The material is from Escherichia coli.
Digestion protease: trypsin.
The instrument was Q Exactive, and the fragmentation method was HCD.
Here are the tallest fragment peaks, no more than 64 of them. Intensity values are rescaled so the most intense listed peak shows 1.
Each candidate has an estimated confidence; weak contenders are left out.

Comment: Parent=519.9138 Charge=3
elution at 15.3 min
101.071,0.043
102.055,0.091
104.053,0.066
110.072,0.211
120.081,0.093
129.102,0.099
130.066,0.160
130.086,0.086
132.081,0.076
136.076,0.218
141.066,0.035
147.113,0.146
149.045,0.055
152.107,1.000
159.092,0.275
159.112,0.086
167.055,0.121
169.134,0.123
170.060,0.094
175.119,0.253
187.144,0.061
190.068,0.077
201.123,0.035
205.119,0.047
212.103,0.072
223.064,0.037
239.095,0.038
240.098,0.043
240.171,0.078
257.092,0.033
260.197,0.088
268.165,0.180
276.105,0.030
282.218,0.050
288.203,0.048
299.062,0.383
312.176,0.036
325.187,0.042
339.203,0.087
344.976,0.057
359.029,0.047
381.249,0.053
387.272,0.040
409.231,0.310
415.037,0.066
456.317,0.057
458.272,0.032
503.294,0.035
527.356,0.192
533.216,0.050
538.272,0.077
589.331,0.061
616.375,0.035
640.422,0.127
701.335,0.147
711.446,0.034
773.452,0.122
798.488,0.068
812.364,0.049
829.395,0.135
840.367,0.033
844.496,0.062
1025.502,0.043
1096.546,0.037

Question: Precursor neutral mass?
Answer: Using (m/z − 1.00728) × 3, the mass is 1556.720 Da.

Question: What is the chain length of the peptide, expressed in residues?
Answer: Length: 12 residues.

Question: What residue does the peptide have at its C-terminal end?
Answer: Arginine, symbol R.

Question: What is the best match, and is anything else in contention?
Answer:
1. WSGMAK(+68.03)QYEPHR, probability 0.90

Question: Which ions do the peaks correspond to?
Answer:
y1 +R	175.119
y2 +H	312.176
y3 +P	409.231
y3²⁺	205.119
y4 +E	538.272
y5 +Y	701.335
y6 +Q	829.395
y7 +K(+68.03)	1025.502
y8 +A	1096.546
b5	533.216
y6-NH3	812.364
b7-NH3	840.367
immonium Q	101.071
immonium E	102.055
immonium M	104.053
immonium H	110.072
immonium Y	136.076
immonium W	159.092